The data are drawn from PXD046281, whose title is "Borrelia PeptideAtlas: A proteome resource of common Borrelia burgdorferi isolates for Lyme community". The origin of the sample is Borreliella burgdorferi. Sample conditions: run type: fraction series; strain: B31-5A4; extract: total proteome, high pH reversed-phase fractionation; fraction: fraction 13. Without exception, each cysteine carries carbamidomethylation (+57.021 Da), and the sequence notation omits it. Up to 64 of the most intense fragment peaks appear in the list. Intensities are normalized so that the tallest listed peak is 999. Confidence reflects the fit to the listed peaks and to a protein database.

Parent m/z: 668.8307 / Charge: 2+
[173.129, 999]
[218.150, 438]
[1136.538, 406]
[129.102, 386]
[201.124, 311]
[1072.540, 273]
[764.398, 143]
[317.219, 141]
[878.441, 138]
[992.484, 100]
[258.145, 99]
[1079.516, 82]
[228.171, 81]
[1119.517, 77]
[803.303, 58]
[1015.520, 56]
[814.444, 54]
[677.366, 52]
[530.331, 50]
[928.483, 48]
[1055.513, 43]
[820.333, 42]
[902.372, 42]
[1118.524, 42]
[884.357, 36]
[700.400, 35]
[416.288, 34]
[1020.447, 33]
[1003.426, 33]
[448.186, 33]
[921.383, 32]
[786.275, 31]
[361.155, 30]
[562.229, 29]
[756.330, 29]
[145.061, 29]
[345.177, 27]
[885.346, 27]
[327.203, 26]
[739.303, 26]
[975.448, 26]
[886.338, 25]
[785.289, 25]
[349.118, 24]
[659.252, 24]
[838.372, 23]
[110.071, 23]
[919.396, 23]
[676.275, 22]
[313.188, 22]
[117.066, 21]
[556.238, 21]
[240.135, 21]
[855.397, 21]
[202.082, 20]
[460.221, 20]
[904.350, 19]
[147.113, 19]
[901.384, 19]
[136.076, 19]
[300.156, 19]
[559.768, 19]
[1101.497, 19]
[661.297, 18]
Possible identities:
1. SLGSNNSM(+15.99)NVVKA [0.99]
Chemical formula: C53H93N17O21S
Precursor neutral mass: 1335.647 Da
Residues the ladder does not order: S1-L2, K12-A13
Fragment annotation:
[173.129, 999] [a2]
[218.150, 438] [y2]
[1136.538, 406] [y11]
[129.102, 386] [none]
[201.124, 311] [b2]
[1072.540, 273] [y11-CH4SO]
[764.398, 143] [y7]
[317.219, 141] [y3]
[878.441, 138] [y8]
[992.484, 100] [y9]
[258.145, 99] [b3]
[1079.516, 82] [y10]
[228.171, 81] [internal VK]
[1119.517, 77] [b11]
[803.303, 58] [none]
[1015.520, 56] [y10-CH4SO]
[814.444, 54] [y8-CH4SO]
[677.366, 52] [y6]
[530.331, 50] [y5]
[928.483, 48] [y9-CH4SO]
[1055.513, 43] [b11-CH4SO]
[820.333, 42] [none]
[902.372, 42] [none]
[1118.524, 42] [y11-H2O]
[884.357, 36] [none]
[700.400, 35] [y7-CH4SO]
[416.288, 34] [y4]
[1020.447, 33] [b10]
[1003.426, 33] [b10-NH3]
[448.186, 33] [internal SM(+15.99)NV]
[921.383, 32] [b9]
[786.275, 31] [none]
[361.155, 30] [internal M(+15.99)NV]
[562.229, 29] [none]
[756.330, 29] [none]
[145.061, 29] [internal GS]
[345.177, 27] [b4]
[885.346, 27] [none]
[327.203, 26] [none]
[739.303, 26] [none]
[975.448, 26] [none]
[886.338, 25] [none]
[785.289, 25] [none]
[349.118, 24] [internal NSM(+15.99)]
[659.252, 24] [none]
[838.372, 23] [none]
[110.071, 23] [none]
[919.396, 23] [none]
[676.275, 22] [none]
[313.188, 22] [internal NVV]
[117.066, 21] [internal GS-CO]
[556.238, 21] [b6-NH3]
[240.135, 21] [b3-H2O]
[855.397, 21] [none]
[202.082, 20] [internal SN]
[460.221, 20] [internal M(+15.99)NVV]
[904.350, 19] [b9-NH3]
[147.113, 19] [none]
[901.384, 19] [none]
[136.076, 19] [none]
[300.156, 19] [none]
[559.768, 19] [y11-H2O++]
[1101.497, 19] [b11-H2O]
[661.297, 18] [none]